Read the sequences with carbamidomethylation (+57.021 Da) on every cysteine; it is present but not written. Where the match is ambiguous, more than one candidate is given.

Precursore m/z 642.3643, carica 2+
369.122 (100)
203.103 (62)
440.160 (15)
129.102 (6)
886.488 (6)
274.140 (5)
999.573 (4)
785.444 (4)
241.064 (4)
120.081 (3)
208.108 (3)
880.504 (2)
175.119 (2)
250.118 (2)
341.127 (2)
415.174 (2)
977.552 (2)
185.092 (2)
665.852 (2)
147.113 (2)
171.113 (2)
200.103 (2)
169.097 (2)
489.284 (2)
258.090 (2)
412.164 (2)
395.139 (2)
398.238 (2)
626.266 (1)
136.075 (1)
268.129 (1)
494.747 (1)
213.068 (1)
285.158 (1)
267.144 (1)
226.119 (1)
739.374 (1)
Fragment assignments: y1 (147.113), y7 (785.444), y8 (886.488), y9 (999.573), b2 (285.158), b3 (398.238), y1-H2O (129.102), b2-H2O (267.144), b2-NH3 (268.129)
Peptide call: (+42.01)-NKITPLAEEVK
ID confidence: 35%
Neutral mass: 1282.714 Da

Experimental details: Taxonomy: Dicentrarchus labrax. Recorded for this sample: material: blood serum. Digestion was done with trypsin. The data come from Orbitrap Exploris 480.